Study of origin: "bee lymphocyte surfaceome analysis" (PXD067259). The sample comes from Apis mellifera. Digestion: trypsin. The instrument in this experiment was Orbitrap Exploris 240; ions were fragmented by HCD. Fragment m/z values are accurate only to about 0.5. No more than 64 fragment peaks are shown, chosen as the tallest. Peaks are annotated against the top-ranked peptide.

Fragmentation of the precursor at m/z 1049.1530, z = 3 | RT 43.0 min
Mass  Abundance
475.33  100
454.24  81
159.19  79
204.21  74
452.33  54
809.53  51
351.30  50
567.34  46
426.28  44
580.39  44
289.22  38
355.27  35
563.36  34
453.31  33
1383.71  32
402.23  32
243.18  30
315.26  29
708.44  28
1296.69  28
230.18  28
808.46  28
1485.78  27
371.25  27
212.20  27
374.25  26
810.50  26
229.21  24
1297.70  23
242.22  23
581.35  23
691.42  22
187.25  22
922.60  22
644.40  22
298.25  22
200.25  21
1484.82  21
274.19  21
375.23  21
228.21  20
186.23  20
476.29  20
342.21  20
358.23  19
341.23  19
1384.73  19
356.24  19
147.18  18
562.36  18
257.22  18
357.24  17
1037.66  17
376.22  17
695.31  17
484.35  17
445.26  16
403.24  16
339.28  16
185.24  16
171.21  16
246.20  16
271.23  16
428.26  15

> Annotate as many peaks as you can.
ion	m/z
y1+	147.18
imm. W	159.19
y2-H2O+	186.23
y2-NH3+	187.25
y2+	204.21
b3-H2O+	271.23
b3+	289.22
y3+	351.30
a4+	374.25
b4+	402.23
y4+	452.33
y5-H2O+	562.36
y5-NH3+	563.36
y5+	580.39
b6+	644.40
y6-NH3+	691.42
y6+	708.44
y7+	809.53
y7+ M+1	810.50
y8+	922.60
y9+	1037.66
y12+	1296.69
y12+ M+1	1297.70
y13+	1383.71
y13+ M+1	1384.73
y14+	1484.82

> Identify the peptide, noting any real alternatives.
SSNINQQLNNFSWQTSGSDDLTQQTFGK 99%

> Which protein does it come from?
Bee antiviral protein-1 (bap-1, A0A222LPT2), residues 710 to 737.

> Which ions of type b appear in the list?
b3, b4 and b6.

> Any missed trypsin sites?
Zero.

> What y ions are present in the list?
y1, y2, y3, y4, y5, y6, y7, y8, y9, y12, y13 and y14.